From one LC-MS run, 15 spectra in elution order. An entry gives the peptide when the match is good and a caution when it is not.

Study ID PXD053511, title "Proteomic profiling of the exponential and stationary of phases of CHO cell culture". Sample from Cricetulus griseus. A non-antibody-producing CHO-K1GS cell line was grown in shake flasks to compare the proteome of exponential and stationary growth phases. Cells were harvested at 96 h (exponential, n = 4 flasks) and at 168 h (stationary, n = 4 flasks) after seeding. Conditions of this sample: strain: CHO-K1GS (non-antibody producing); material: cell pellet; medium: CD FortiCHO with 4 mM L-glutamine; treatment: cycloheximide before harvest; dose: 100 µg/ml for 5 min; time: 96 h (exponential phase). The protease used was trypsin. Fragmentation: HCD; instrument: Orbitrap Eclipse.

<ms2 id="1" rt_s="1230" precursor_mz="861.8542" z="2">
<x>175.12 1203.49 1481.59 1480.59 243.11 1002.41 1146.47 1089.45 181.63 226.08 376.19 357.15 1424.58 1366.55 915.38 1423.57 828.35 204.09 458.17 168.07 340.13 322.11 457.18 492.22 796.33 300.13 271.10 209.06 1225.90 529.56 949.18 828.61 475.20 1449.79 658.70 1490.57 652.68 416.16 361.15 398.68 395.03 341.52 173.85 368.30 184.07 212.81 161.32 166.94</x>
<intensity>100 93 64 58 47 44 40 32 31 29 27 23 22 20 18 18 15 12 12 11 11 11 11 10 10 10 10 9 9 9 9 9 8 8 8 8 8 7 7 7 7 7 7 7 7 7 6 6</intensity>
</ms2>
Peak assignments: 175.12 is y1 | 376.19 is y4 | 828.35 is y8 | 915.38 is y9 | 1002.41 is y10 | 1089.45 is y11 | 1146.47 is y12 | 1203.49 is y13 | 1366.55 is y14 | 1423.57 is y15 | 1480.59 is y16 | 243.11 is b2 | 300.13 is b3 | 357.15 is b4 | 226.08 is b2-17 | 340.13 is b4-17 | 1424.58 is y15 M+1 | 1481.59 is y16 M+1
Peptide matches:
#1 NQGGYGGSSSS(fo)SSYGSGR | 0.30
#2 NQGGYGGSSSSS(fo)SYGSGR | 0.30
#3 NQGGYGGSSSSSS(fo)YGSGR | 0.30
#4 another sequence or form | 0.10
The doubt is over which residue is modified.

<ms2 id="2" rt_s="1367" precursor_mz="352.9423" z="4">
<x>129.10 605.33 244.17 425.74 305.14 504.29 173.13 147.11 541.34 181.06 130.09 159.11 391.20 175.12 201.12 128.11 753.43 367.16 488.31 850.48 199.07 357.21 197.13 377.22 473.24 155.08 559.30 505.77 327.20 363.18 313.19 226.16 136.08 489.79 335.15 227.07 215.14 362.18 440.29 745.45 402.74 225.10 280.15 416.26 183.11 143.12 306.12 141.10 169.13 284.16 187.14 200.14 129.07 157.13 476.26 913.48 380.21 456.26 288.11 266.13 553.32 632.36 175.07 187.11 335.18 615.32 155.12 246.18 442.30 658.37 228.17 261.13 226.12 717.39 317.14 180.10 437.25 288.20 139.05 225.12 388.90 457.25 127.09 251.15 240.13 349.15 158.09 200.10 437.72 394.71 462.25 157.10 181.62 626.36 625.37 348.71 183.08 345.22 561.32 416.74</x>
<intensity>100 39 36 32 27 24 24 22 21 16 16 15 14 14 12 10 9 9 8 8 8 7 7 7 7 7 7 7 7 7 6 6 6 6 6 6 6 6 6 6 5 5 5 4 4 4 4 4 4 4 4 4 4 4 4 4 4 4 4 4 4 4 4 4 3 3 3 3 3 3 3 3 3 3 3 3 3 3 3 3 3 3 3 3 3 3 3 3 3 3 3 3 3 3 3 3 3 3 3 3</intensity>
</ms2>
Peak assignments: 147.11 is y1 | 246.18 is y2 | 488.31 is y4 | 625.37 is y5 | 313.19 is y5^2 | 348.71 is y6^2 | 753.43 is y7 | 377.22 is y7^2 | 850.48 is y8 | 425.74 is y8^2 | 284.16 is y8^3 | 489.79 is y9^2 | 388.90 is y11^3 | 129.10 is y1-18 | 130.09 is y1-17 | 228.17 is y2-18 | 357.21 is y3-18 | 416.74 is y8-18^2 | 227.07 is b2-18
Peptide matches:
#1 EDSVKPGAHLT(fo)VK | 0.90

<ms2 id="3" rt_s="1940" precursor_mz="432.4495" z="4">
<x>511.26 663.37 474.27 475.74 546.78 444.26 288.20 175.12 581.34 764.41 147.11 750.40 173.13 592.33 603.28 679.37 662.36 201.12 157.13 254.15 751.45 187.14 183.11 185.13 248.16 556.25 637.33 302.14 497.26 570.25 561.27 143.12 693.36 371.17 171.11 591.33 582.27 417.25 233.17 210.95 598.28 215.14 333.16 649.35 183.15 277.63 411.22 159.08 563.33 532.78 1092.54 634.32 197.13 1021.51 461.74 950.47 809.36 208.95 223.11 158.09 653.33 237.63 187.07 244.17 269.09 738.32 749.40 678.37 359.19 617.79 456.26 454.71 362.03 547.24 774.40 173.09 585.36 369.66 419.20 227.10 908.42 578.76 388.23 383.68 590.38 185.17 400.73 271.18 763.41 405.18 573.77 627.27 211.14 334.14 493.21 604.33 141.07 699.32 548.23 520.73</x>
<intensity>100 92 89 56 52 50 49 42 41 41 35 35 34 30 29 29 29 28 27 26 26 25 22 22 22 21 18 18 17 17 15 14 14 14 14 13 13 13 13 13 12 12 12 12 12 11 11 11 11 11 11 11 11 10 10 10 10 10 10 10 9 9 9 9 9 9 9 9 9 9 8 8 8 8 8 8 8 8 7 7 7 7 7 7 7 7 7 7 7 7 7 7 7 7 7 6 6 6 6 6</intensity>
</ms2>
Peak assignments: no ion series assigned
Peptide matches: none found

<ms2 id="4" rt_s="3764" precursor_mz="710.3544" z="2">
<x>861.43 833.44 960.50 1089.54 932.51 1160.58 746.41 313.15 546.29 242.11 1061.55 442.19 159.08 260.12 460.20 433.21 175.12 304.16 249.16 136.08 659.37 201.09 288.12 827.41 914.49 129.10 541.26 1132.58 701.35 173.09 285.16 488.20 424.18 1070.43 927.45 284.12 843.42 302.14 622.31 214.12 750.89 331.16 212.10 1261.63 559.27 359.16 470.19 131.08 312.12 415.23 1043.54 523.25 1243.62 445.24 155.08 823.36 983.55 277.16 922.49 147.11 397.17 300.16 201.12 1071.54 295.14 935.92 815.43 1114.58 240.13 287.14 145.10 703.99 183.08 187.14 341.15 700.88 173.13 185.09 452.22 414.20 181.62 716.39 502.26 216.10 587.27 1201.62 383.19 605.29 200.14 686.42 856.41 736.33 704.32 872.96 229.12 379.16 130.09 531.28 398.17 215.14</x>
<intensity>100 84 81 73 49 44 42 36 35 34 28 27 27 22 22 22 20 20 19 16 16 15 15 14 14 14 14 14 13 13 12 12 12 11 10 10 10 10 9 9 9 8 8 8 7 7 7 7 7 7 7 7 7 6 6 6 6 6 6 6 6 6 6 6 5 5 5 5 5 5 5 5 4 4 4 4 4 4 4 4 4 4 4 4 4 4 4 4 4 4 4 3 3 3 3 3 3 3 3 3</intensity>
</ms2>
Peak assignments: no ion series assigned
Peptide matches: unidentified

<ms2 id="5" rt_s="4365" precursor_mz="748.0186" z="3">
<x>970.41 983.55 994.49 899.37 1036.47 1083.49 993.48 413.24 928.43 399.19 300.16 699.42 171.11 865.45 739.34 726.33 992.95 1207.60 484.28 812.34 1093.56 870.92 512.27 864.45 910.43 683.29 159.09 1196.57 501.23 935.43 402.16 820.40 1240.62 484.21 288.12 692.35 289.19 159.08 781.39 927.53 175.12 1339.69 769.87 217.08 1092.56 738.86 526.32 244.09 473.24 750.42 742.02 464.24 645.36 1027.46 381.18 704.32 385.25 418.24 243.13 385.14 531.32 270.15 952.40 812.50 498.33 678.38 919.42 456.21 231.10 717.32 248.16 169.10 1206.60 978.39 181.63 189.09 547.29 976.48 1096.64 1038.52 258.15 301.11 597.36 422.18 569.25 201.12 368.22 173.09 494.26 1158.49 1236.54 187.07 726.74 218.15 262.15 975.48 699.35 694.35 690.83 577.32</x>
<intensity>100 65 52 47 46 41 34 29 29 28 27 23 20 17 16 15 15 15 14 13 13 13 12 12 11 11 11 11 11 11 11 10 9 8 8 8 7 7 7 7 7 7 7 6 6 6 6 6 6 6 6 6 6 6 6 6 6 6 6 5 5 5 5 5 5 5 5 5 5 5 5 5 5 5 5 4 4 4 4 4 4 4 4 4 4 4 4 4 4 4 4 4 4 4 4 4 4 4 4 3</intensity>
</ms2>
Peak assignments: 175.12 is y1 | 547.29 is y5 | 694.35 is y6 | 781.39 is y7 | 910.43 is y8 | 1038.52 is y9 | 769.87 is y13^2 | 820.40 is y14^2 | 870.92 is y15^2 | 928.43 is y16^2 | 992.95 is y17^2 | 1036.47 is y18^2 | 171.11 is b2 | 258.15 is b3 | 919.42 is y16-18^2 | 1027.46 is y18-18^2 | 484.21 is b5-18 | 742.02 is precursor-18^3
Peptide matches:
#1 GLSEDTTEET(fo)LKESFEGSVR | 0.80
#2 another sequence or form | 0.20

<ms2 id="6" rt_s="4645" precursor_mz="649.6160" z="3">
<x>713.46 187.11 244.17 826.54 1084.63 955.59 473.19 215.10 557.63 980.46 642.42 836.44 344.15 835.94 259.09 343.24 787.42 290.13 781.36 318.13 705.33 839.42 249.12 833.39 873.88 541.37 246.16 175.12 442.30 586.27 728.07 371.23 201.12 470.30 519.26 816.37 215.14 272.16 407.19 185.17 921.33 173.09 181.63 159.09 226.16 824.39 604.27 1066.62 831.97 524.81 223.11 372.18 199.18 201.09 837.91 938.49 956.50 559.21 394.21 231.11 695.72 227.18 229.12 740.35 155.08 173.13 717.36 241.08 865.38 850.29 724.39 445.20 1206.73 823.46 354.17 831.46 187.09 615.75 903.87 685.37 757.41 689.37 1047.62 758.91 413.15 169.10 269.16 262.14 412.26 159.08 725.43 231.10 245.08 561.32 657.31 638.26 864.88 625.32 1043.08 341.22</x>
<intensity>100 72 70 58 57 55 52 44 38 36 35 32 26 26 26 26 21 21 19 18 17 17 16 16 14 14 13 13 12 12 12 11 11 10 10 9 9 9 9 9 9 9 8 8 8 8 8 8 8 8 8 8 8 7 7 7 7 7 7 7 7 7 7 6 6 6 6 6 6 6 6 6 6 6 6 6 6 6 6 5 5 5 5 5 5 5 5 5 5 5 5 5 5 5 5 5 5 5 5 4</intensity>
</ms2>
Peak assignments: 175.12 is y1 | 246.16 is y2 | 604.27 is y5 | 717.36 is y6 | 638.26 is y10^2 | 816.37 is y14^2 | 873.88 is y15^2 | 201.09 is b2 | 864.88 is y15-18^2 | 865.38 is y15-17^2 | 173.09 is a2
Peptide matches:
#1 AEDGSVIDYELIDQDAR plus a calcium ion in place of two protons (+37.947 Da), site not determined | 0.40
#2 another sequence or form | 0.60

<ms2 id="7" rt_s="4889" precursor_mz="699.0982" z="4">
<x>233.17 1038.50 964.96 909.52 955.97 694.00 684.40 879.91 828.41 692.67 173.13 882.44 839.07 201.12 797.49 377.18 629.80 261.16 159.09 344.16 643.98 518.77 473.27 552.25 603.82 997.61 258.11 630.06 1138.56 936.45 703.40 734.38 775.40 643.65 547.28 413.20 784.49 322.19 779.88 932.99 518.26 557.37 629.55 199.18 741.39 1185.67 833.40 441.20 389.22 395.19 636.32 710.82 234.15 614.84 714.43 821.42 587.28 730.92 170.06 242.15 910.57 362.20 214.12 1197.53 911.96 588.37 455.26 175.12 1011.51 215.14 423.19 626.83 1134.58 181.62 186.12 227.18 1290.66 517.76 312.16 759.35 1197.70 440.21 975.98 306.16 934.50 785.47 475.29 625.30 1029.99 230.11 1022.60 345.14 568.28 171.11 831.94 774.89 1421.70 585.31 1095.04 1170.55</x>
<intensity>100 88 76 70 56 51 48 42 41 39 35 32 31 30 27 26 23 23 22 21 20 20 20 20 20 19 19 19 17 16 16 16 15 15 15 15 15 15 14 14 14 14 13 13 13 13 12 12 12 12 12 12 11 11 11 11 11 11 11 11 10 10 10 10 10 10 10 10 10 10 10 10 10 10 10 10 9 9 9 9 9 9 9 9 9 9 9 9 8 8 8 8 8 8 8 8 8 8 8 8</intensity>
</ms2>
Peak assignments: 234.15 is y2 | 362.20 is y3 | 475.29 is y4 | 588.37 is y5 | 703.40 is y6 | 473.27 is y8^2 | 1290.66 is y11 | 1421.70 is y12 | 779.88 is y13^2 | 828.41 is y14^2 | 879.91 is y15^2 | 936.45 is y16^2 | 964.96 is y17^2 | 643.65 is y17^3 | 1038.50 is y18^2 | 692.67 is y18^3 | 1095.04 is y19^2 | 261.16 is b2 | 389.22 is b3 | 518.26 is b4 | 1138.56 is b10 | 1029.99 is y18-17^2 | 587.28 is b5-18 | 233.17 is a2 | 345.14 is int. QES | 643.98 is y17^3 M+1
Peptide matches:
#1 FIQESIFGICPHMTEDNKDLIQSK | 0.99

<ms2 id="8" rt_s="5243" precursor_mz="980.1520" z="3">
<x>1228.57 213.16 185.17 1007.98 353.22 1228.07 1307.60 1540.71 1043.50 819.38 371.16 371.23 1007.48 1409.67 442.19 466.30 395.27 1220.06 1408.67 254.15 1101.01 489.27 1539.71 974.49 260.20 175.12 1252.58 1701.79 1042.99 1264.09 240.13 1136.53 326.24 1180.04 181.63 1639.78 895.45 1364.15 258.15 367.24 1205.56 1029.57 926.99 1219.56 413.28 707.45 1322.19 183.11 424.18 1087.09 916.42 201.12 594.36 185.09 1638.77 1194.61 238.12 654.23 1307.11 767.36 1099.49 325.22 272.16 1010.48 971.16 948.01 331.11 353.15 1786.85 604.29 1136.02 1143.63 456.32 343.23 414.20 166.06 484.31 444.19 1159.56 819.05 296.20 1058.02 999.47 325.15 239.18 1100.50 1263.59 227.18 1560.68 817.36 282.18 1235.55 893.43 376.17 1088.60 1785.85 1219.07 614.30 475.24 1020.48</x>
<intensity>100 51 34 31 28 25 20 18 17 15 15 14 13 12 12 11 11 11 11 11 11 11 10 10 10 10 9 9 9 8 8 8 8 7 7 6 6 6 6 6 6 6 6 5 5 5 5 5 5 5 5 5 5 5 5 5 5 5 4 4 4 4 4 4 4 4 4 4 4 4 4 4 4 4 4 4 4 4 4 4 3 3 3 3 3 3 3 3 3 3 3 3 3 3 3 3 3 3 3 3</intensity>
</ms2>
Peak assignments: 260.20 is y2 | 489.27 is y4 | 604.29 is y5 | 767.36 is y6 | 895.45 is y7 | 1010.48 is y8 | 1252.58 is y10 | 1408.67 is y12 | 1539.71 is y13 | 1638.77 is y14 | 1785.85 is y15 | 893.43 is y15^2 | 1007.48 is y17^2 | 1042.99 is y18^2 | 1100.50 is y19^2 | 1136.02 is y20^2 | 1228.07 is y22^2 | 1263.59 is y23^2 | 1307.11 is y24^2 | 213.16 is b2 | 326.24 is b3 | 413.28 is b4 | 484.31 is b5 | 1235.55 is y10-17 | 1219.07 is y22-18^2 | 1219.56 is y22-17^2 | 395.27 is b4-18 | 466.30 is b5-18 | 1159.56 is b22-17^2 | 185.17 is a2 | 456.32 is a5 | 254.15 is int. ISA-18 | 272.16 is int. ISA | 371.16 is int. PSAD | 376.17 is int. PMF | 442.19 is int. PSADA | 475.24 is int. PMFV | 1007.98 is y17^2 M+1 | 1043.50 is y18^2 M+1 | 1136.53 is y20^2 M+1 | 1220.06 is y22-17^2 M+1 | 1264.09 is y23^2 M+1 | 1409.67 is y12 M+1 | 1540.71 is y13 M+1 | 1639.78 is y14 M+1 | 1786.85 is y15 M+1
Peptide matches:
#1 VIISAPSADAPMFVMGVNQDKYDNS(fo)LK | 0.85
#2 another sequence or form | 0.15

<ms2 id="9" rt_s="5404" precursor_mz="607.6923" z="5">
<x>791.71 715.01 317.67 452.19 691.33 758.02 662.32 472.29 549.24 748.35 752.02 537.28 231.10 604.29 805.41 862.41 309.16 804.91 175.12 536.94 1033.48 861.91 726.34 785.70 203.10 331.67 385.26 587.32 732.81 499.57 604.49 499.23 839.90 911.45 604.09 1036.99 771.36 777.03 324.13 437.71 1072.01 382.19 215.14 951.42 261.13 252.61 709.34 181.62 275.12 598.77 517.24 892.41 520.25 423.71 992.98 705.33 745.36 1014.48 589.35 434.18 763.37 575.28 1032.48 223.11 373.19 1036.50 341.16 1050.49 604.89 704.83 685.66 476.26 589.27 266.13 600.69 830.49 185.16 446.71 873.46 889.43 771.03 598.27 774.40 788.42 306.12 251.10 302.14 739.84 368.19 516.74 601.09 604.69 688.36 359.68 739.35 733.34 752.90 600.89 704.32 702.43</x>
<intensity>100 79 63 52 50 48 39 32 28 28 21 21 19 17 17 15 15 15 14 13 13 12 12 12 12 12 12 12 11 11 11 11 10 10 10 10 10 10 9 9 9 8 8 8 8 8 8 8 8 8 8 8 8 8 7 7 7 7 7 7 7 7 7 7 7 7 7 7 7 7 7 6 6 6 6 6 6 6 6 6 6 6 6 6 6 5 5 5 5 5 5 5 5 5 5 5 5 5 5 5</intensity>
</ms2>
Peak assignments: no ion series assigned
Peptide matches: unidentified

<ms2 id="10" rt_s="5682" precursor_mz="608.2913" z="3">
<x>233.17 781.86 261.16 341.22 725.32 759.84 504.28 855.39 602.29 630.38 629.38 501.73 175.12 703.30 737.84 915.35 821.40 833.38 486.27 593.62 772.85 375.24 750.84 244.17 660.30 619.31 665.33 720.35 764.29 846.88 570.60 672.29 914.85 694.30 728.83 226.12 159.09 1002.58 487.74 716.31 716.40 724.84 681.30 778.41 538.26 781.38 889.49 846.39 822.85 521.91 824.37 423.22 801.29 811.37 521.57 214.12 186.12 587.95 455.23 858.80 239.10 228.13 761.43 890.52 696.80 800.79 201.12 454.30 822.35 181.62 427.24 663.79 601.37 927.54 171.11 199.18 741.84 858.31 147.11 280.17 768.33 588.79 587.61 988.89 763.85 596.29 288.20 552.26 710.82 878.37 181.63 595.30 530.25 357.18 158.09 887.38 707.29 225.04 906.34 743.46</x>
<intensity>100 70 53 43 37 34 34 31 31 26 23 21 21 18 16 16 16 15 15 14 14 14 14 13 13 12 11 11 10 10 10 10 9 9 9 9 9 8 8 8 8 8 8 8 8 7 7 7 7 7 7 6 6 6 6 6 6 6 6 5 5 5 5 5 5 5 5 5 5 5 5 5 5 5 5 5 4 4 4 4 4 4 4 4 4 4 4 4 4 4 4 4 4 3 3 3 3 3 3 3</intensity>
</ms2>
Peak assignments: 175.12 is y1 | 288.20 is y2 | 375.24 is y3 | 504.28 is y4 | 619.31 is y5 | 720.35 is y6 | 821.40 is y7 | 696.80 is y12^2 | 725.32 is y13^2 | 781.86 is y14^2 | 521.57 is y14^3 | 855.39 is y15^2 | 570.60 is y15^3 | 261.16 is b2 | 601.37 is b6 | 158.09 is y1-17 | 486.27 is y4-18 | 716.31 is y13-18^2 | 772.85 is y14-18^2 | 846.39 is y15-18^2 | 846.88 is y15-17^2 | 233.17 is a2 | 602.29 is precursor-18^3 | 171.11 is int. IG | 201.12 is int. LS | 228.13 is int. IGG | 341.22 is int. IGGL | 521.91 is y14^3 M+1
Peptide matches:
#1 LFIGGLSFETTDESLR and a calcium ion in place of two protons (+37.947 Da), position not fixed by the fragments | 0.90

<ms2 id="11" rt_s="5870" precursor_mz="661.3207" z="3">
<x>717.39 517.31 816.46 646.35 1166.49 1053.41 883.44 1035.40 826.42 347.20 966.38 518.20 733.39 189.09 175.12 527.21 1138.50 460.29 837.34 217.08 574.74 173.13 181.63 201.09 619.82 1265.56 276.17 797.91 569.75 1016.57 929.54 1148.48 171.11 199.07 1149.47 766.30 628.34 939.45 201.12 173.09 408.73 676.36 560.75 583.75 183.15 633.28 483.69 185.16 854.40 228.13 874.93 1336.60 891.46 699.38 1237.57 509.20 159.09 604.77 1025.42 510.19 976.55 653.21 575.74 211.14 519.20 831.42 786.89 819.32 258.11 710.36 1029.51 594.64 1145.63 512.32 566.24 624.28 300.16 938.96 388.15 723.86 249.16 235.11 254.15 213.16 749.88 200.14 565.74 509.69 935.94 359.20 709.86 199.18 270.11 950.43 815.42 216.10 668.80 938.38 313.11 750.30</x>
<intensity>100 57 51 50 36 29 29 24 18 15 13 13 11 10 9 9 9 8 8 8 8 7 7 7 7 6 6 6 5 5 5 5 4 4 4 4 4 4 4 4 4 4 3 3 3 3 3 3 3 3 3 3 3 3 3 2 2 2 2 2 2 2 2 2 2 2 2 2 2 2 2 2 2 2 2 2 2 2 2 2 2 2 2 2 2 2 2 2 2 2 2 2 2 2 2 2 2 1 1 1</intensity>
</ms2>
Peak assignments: 175.12 is y1 | 276.17 is y2 | 347.20 is y3 | 460.29 is y4 | 517.31 is y5 | 646.35 is y6 | 717.39 is y7 | 359.20 is y7^2 | 816.46 is y8 | 408.73 is y8^2 | 929.54 is y9 | 1016.57 is y10 | 1145.63 is y11 | 797.91 is y15^2 | 826.42 is y16^2 | 883.44 is y17^2 | 217.08 is b2 | 388.15 is b4 | 653.21 is b6 | 766.30 is b7 | 837.34 is b8 | 966.38 is b9 | 1053.41 is b10 | 1166.49 is b11 | 1265.56 is b12 | 1336.60 is b13 | 628.34 is y6-18 | 699.38 is y7-18 | 874.93 is y17-17^2 | 199.07 is b2-18 | 313.11 is b3-18 | 819.32 is b8-18 | 1035.40 is b10-18 | 1148.48 is b11-18 | 1149.47 is b11-17 | 189.09 is a2 | 938.38 is a9 | 1025.42 is a10 | 1138.50 is a11 | 1237.57 is a12 | 171.11 is int. VA | 173.09 is int. AT | 173.13 is int. SL-28 | 185.16 is int. LV-28 | 200.14 is int. NI-28 | 201.09 is int. AE | 201.12 is int. SL | 213.16 is int. LV | 216.10 is int. TN | 228.13 is int. NI | 258.11 is int. AEG | 300.16 is int. VAE
Peptide matches:
#1 DTNGENIAESLVAEGLATR + a sodium ion in place of a proton (+21.982 Da) (site open) | 0.90

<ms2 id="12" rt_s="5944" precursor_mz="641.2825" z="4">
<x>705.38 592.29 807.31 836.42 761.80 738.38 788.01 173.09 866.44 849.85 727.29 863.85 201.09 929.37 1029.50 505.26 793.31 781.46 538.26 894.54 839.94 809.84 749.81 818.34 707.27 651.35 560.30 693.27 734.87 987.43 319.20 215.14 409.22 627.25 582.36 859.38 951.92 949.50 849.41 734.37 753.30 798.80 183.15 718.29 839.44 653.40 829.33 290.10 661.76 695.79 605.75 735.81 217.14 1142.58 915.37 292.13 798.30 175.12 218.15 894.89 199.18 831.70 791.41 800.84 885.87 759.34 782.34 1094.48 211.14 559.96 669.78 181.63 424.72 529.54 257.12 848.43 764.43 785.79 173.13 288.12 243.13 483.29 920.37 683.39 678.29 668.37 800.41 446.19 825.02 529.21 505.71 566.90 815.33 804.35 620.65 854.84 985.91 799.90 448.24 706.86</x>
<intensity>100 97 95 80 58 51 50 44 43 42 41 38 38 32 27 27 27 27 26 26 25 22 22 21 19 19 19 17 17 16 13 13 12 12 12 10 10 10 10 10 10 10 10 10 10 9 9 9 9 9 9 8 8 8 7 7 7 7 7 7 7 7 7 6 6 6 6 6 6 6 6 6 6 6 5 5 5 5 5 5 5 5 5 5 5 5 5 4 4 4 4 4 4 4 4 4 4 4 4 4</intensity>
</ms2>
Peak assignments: 218.15 is y2 | 319.20 is y3 | 448.24 is y4 | 505.26 is y5 | 592.29 is y6 | 705.38 is y7 | 836.42 is y8 | 949.50 is y9 | 753.30 is y14^2 | 809.84 is y15^2 | 859.38 is y16^2 | 894.89 is y17^2 | 951.92 is y18^2 | 987.43 is y19^2 | 1094.48 is y21^2 | 201.09 is b2 | 288.12 is b3 | 800.84 is y15-18^2 | 173.09 is a2 | 257.12 is int. ANA | 290.10 is int. SSD
Peptide matches:
#1 AESSDVANAVLDGADC(cam)IMLSGETAK + a calcium ion in place of two protons (+37.947 Da) (site open) | 0.90

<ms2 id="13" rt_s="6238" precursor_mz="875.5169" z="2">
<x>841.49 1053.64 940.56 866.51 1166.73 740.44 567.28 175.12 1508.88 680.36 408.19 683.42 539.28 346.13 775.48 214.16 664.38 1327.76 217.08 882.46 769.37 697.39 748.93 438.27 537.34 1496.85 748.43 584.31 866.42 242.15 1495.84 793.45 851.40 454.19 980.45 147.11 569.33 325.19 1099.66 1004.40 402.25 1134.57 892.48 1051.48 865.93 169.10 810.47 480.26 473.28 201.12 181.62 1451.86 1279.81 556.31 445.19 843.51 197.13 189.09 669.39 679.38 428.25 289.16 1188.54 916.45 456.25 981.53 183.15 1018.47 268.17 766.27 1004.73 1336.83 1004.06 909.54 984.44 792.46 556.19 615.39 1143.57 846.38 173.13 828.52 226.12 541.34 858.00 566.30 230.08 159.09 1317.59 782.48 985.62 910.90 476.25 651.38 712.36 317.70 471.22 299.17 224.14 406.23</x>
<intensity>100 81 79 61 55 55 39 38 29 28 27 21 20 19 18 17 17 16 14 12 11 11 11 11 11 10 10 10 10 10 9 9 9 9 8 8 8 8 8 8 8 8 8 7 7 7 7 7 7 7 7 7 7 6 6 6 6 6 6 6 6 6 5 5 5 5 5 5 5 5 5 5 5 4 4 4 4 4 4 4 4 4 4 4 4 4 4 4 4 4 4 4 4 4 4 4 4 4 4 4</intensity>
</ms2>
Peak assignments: 175.12 is y1 | 289.16 is y2 | 402.25 is y3 | 473.28 is y4 | 683.42 is y6 | 740.44 is y7 | 841.49 is y8 | 940.56 is y9 | 1053.64 is y10 | 1166.73 is y11 | 1279.81 is y12 | 1336.83 is y13 | 1451.86 is y14 | 1508.88 is y15 | 242.15 is b2 | 299.17 is b3 | 471.22 is b5 | 584.31 is b6 | 697.39 is b7 | 810.47 is b8 | 909.54 is b9 | 224.14 is b2-18 | 454.19 is b5-17 | 566.30 is b6-18 | 567.28 is b6-17 | 679.38 is b7-18 | 680.36 is b7-17 | 792.46 is b8-18 | 793.45 is b8-17 | 214.16 is a2 | 556.31 is a6 | 669.39 is a7 | 782.48 is a8 | 866.51 is precursor-18^2 | 173.13 is int. VT-28 | 201.12 is int. VT | 230.08 is int. GS(fo)G | 268.17 is int. GPL
Peptide matches:
#1 QLGS(fo)GLLLVTGPLALNR | 0.90

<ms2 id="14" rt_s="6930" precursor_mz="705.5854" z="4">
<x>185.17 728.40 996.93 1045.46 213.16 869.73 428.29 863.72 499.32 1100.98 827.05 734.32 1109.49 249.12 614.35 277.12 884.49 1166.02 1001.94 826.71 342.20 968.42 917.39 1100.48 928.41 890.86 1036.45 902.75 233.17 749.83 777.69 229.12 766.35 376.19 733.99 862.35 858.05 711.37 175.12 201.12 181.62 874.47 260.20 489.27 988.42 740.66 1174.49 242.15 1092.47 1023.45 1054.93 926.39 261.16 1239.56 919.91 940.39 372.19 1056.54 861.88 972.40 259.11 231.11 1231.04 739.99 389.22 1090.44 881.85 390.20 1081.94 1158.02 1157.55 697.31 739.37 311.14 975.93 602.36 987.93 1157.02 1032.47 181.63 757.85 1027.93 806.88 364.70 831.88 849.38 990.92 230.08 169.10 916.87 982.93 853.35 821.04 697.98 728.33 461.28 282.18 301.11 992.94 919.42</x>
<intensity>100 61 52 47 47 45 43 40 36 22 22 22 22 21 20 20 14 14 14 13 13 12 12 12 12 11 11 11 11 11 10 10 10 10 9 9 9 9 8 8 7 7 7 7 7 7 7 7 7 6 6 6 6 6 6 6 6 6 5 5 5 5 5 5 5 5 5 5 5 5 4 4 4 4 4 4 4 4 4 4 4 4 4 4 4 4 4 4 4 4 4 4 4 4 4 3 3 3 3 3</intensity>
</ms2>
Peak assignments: 260.20 is y2 | 428.29 is y4 | 499.32 is y5 | 614.35 is y6 | 728.40 is y7 | 364.70 is y7^2 | 884.49 is y9 | 1056.54 is y11 | 928.41 is y18^2 | 1001.94 is y19^2 | 1045.46 is y20^2 | 1109.49 is y21^2 | 1166.02 is y22^2 | 1239.56 is y23^2 | 213.16 is b2 | 342.20 is b3 | 489.27 is b4 | 602.36 is b5 | 711.37 is y7-17 | 992.94 is y19-18^2 | 1036.45 is y20-18^2 | 1100.98 is y21-17^2 | 1157.02 is y22-18^2 | 1231.04 is y23-17^2 | 185.17 is a2 | 461.28 is a4 | 169.10 is int. AP | 201.12 is int. VE-28 | 229.12 is int. VE | 230.08 is int. ND | 233.17 is int. FL-28 | 242.15 is int. LQ | 249.12 is int. EF-28 | 259.11 is int. EF-18 | 261.16 is int. FL | 277.12 is int. EF | 282.18 is int. PAL | 301.11 is int. NDA | 372.19 is int. EFL-18 | 376.19 is int. VEF | 389.22 is int. FLQ | 390.20 is int. EFL
Peptide matches:
#1 IVEFLQSFDEITAMTGDGVNDAPALK, carrying a calcium ion in place of two protons (+37.947 Da) at an undetermined site | 0.90

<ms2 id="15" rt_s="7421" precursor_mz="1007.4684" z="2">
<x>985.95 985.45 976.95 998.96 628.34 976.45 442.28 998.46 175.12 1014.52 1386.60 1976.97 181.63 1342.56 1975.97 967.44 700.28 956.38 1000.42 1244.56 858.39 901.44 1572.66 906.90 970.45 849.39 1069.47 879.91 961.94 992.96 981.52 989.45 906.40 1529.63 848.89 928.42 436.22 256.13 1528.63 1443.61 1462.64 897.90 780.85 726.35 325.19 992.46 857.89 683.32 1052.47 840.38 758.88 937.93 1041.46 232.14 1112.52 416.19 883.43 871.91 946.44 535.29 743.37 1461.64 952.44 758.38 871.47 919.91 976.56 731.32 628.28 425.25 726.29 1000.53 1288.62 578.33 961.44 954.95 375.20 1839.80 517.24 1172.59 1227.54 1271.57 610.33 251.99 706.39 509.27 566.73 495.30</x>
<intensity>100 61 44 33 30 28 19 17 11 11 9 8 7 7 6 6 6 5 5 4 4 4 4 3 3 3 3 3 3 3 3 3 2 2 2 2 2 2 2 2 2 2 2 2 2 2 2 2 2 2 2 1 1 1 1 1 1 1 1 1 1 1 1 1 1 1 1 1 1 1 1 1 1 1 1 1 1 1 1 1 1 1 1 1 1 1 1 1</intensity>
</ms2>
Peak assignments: 175.12 is y1 | 232.14 is y2 | 442.28 is y4 | 628.34 is y6 | 743.37 is y7 | 901.44 is y9 | 1014.52 is y10 | 1000.42 is b8 | 1271.57 is b11 | 1386.60 is b12 | 1443.61 is b13 | 1572.66 is b14 | 425.25 is y4-17 | 610.33 is y6-18 | 883.43 is y9-18 | 1112.52 is y11-17 | 1288.62 is b12-98 | 998.46 is precursor-18^2 | 998.96 is precursor-17^2
Peptide matches:
#1 VNPT(ph)VFFDISADGEPLGR | 0.55
#2 another sequence or form | 0.45